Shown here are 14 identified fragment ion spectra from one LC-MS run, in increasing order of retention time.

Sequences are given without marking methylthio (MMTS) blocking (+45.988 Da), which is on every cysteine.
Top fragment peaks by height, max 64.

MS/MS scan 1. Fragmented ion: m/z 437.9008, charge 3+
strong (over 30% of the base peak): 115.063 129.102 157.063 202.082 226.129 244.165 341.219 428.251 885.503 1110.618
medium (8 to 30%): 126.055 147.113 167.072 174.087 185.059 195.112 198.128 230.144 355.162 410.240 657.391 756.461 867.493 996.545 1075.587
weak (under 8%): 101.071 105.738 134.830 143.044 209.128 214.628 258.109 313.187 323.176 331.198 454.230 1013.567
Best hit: SNPQEVTKPSPK (very strong, 99%)
Modified residues: none; Organism: Arabidopsis thaliana
Interpreted peaks:
244.17 y2
1110.62 y10
129.10 y1-18
428.25 y4
885.50 y8
202.08 b2
996.55 y9-17
756.46 y7
355.16 internal-PQE
657.39 y6
147.11 y1
174.09 a2
867.49 y8-18
410.24 y4-18
454.23 internal-PQEV
258.11 internal-QE
1013.57 y9
331.20 y3
101.07 imm. Q
214.63 y4^2+
313.19 y3-18

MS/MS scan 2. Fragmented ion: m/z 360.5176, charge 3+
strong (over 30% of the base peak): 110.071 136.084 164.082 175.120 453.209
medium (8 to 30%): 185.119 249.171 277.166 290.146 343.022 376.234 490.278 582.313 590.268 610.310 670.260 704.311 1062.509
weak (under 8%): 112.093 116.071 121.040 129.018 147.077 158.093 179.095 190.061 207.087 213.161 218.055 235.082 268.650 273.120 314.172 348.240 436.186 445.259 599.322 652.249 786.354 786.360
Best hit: RYGIHYDR (very strong, 99%)
Modified residues: none
Interpreted peaks:
110.07 imm. H
453.21 y3
175.12 y1
590.27 y4
490.28 b4
290.15 y2
610.31 b5-17
273.12 y2-17
158.09 y1-17
436.19 y3-17
314.17 b5^2+

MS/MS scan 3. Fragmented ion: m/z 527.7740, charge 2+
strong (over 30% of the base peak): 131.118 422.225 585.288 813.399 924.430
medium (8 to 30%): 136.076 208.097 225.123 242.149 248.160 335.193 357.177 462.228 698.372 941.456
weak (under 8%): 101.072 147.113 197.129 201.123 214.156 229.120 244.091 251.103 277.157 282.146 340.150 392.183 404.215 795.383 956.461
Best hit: LQDLYSSTK (very strong, 99%)
Modified residues: none
Interpreted peaks:
813.40 y7
924.43 y8-17
585.29 y5
422.23 y4
698.37 y6
941.46 y8
462.23 y8-18^2+
136.08 imm. Y
242.15 b2
225.12 b2-17
357.18 b3
335.19 y3
248.16 y2
147.11 y1
244.09 internal-QD
795.38 y7-18
392.18 internal-DLY
229.12 internal-DL
340.15 b3-17
201.12 internal-DL-28
404.22 y4-18
101.07 imm. Q
214.16 a2
251.10 internal-YS
277.16 internal-LY

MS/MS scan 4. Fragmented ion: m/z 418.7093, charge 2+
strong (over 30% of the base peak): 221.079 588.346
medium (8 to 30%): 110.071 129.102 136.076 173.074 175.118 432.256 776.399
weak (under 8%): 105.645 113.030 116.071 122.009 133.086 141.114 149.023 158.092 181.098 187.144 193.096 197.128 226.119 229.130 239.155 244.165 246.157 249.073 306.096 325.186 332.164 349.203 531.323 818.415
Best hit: CVGVSVAR (very strong, 99%)
Modified residues: only the fixed ones
Interpreted peaks:
588.35 y6
221.08 a2
175.12 y1
432.26 y4
531.32 y5
249.07 b2
306.10 b3
229.13 y2-17
122.01 a1
246.16 y2
158.09 y1-17

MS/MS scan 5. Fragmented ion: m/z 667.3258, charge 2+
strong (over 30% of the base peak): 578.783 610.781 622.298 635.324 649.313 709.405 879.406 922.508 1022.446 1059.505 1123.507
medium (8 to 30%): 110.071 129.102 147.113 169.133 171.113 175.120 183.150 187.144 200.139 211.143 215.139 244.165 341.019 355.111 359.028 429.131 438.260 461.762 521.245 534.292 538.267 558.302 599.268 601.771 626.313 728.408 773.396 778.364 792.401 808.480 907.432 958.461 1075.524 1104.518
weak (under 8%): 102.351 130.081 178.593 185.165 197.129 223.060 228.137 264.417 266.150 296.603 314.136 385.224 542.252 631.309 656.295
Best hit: LPTDDGLTAQM(+15.99)R (very strong, 99%)
Modified residues: oxidation on M11
Interpreted peaks:
610.78 y11^2+
578.78 y11-64^2+
1123.51 y10
1022.45 y9
622.30 y5
1059.51 y10-64
635.32 precursor-64^2+
792.40 y7
183.15 a2
907.43 y8
958.46 y9-64
728.41 y7-64
601.77 y11-18^2+
211.14 b2
521.25 y4
558.30 y5-64
175.12 y1
599.27 b6
542.25 b5
314.14 internal-PTD

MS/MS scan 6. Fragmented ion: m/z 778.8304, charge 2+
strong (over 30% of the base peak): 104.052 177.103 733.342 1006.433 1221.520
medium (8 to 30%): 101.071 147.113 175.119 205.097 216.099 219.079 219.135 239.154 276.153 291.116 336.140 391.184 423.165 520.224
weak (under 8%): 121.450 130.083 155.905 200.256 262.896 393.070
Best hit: GFMSQGSEGGVEDEK (very strong, 99%)
Modified residues: none
Interpreted peaks:
1006.43 y10
177.10 a2
733.34 y7
1221.52 y12
104.05 imm. M
205.10 b2
520.22 y4
147.11 y1
216.10 internal-SQ
276.15 y2
336.14 b3
219.08 internal-MS
391.18 y3
423.17 b4
101.07 imm. Q

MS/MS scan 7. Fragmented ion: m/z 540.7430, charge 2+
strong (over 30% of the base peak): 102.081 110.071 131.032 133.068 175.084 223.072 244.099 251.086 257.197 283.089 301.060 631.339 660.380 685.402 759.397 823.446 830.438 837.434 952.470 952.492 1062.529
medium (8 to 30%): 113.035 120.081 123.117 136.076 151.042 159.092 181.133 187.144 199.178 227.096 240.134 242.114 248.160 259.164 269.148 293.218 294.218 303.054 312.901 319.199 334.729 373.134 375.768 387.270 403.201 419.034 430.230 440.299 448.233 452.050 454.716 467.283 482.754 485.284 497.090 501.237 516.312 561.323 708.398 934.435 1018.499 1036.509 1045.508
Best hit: TCAQDEVLR (strong, 90%)
Modified residues: only the fixed ones; Organism: Arabidopsis thaliana
Interpreted peaks:
830.44 y7
759.40 y6
631.34 y5
516.31 y4
387.27 y3

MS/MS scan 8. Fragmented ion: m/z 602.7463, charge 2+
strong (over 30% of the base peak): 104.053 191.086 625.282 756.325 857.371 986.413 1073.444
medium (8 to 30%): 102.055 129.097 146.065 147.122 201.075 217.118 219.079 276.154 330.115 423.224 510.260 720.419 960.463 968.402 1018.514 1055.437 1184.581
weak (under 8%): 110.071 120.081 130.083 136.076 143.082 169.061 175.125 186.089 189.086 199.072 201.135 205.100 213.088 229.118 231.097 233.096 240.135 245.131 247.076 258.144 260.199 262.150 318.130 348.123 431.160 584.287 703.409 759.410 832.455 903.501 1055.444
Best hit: MSETMDSFEK (very strong, 99%)
Modified residues: none
Interpreted peaks:
1073.44 y9
104.05 imm. M
857.37 y7
986.41 y8
191.09 a2
625.28 y5
756.33 y6
510.26 y4
219.08 b2
1055.44 y9-18
330.12 b3-18
968.40 y8-18
423.22 y3
102.06 imm. E
276.15 y2
348.12 b3
318.13 internal-SET
258.14 y2-18
431.16 b4-18
120.08 imm. F
233.10 internal-TM
213.09 internal-ET-18
205.10 internal-TM-28
231.10 internal-ET
247.08 internal-MD

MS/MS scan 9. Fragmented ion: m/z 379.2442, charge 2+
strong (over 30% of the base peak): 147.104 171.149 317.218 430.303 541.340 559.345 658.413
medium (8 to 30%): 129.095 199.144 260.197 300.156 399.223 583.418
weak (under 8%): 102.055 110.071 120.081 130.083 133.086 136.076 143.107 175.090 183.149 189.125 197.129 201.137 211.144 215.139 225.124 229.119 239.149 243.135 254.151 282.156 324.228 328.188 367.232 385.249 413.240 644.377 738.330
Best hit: VVEIGLK (very strong, 99%)
Modified residues: none
Interpreted peaks:
171.15 a2
559.35 y5
658.41 y6
317.22 y3
541.34 y5-18
430.30 y4
199.14 b2
300.16 internal-EIG
260.20 y2
399.22 internal-VEIG
229.12 internal-VE
225.12 internal-EI-18
215.14 internal-EI-28
102.06 imm. E
243.14 internal-EI
413.24 internal-EIGL
328.19 b3

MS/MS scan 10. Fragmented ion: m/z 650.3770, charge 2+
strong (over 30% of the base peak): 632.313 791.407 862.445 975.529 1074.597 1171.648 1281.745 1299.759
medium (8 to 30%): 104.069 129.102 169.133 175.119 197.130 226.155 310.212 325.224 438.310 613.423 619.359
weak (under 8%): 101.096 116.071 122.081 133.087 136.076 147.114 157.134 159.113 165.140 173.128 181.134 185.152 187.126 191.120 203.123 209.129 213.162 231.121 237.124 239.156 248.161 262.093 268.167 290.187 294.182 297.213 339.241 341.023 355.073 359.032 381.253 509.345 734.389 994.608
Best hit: KPVIAGDTLVMR (very strong, 99%)
Modified residues: none
Interpreted peaks:
975.53 y9
1171.65 y11
862.45 y8
1074.60 y10
791.41 y7
197.13 internal-PV
619.36 y5
169.13 internal-PV-28
325.22 b3
226.16 b2
438.31 b4
310.21 internal-PVI
175.12 y1
509.35 b5
734.39 y6
209.13 b2-17
213.16 internal-VI

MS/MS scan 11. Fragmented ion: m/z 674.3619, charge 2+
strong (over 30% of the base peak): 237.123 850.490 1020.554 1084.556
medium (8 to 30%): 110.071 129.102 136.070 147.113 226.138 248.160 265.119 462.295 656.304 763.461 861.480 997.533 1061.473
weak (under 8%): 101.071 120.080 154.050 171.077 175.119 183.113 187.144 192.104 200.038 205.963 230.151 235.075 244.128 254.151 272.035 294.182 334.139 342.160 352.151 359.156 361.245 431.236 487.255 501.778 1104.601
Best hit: KDDKPEDILFK (strong, 90%)
Modified residues: none
Interpreted peaks:
129.10 y1-18
861.48 y7
147.11 y1
487.26 b4
1104.60 y9
294.18 y2
120.08 imm. F
431.24 y7^2+
359.16 b3
244.13 b2

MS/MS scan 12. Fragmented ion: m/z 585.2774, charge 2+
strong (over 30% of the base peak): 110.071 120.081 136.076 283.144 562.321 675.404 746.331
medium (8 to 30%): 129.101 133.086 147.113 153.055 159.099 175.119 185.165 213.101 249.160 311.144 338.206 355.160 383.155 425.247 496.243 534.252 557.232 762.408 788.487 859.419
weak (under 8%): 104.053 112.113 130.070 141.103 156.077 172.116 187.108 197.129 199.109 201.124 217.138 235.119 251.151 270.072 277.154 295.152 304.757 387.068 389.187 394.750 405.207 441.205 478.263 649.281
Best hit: FYLPDETER (very strong, 99%)
Modified residues: none
Interpreted peaks:
746.33 y6
283.14 a2
120.08 imm. F
136.08 imm. Y
859.42 y7
175.12 y1
311.14 b2
534.25 y4
249.16 internal-YL-28
649.28 y5
405.21 y3
277.15 internal-YL

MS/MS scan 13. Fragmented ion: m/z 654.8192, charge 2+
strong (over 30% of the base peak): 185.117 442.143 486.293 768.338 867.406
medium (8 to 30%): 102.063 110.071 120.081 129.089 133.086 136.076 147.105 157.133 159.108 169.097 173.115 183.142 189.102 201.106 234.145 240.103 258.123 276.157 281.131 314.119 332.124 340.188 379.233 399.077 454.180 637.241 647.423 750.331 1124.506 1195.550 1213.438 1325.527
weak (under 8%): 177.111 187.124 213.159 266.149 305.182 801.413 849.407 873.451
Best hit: LAEQVLSNCASK (very strong, 99%)
Modified residues: only the fixed ones
Interpreted peaks:
768.34 y7
867.41 y8
157.13 a2
1124.51 y10
454.18 y4
234.15 y2
1195.55 y11
750.33 y7-18
637.24 y6-18
305.18 y3

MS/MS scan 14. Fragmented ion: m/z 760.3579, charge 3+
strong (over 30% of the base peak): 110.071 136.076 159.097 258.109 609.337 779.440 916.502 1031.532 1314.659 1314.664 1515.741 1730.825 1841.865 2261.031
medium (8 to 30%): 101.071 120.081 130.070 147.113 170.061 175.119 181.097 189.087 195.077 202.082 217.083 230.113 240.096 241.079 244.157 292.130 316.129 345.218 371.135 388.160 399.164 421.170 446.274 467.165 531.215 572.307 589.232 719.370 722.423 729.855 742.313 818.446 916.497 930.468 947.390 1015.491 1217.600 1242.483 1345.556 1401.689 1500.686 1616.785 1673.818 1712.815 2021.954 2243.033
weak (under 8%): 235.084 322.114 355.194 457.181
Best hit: QEYQGGTGGSPWDHGIYTGIR (strong, 90%)
Modified residues: none
Interpreted peaks:
1314.66 y11
1730.83 y17
136.08 imm. Y
779.44 y7
916.50 y8
1841.87 y18-17
1515.74 y14
1031.53 y9
110.07 imm. H
609.34 y5
258.11 b2
1712.82 y17-18
1673.82 y16
230.11 a2
1401.69 y12
101.07 a1
240.10 b2-18
2021.95 y19
1616.79 y15
421.17 b3
399.16 internal-PWD
175.12 y1
202.08 internal-GGS
1217.60 y10
722.42 y6
292.13 internal-YQ
1345.56 b13-18
947.39 b10-18
241.08 b2-17
589.23 b5-17
729.86 y13^2+
531.22 b4-18
345.22 y3
446.27 y4

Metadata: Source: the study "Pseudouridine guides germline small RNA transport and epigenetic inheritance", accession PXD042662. Taxon: Arabidopsis thaliana. The study asks whether pseudouridine marks inherited germline small RNAs in Arabidopsis and mouse. This proteomics part immunoprecipitates GFP-tagged NHP2, a cofactor of the pseudouridine synthase DKC1, from Arabidopsis plants and compares it with control immunoprecipitations from wild-type Col-0 plants to find interacting proteins such as Argonautes. Anti-GFP magnetic bead co-IP from GFP-NHP2 or Col-0 tissue; in-solution trypsin digestion (TCEP, MMTS); Evosep One 88 min gradient on C18 column; Orbitrap Exploris 480, positive mode DDA, HCD. Experimental condition: extract: anti-GFP immunoprecipitation. Proteolytic enzyme: trypsin. Run on Orbitrap Exploris 480.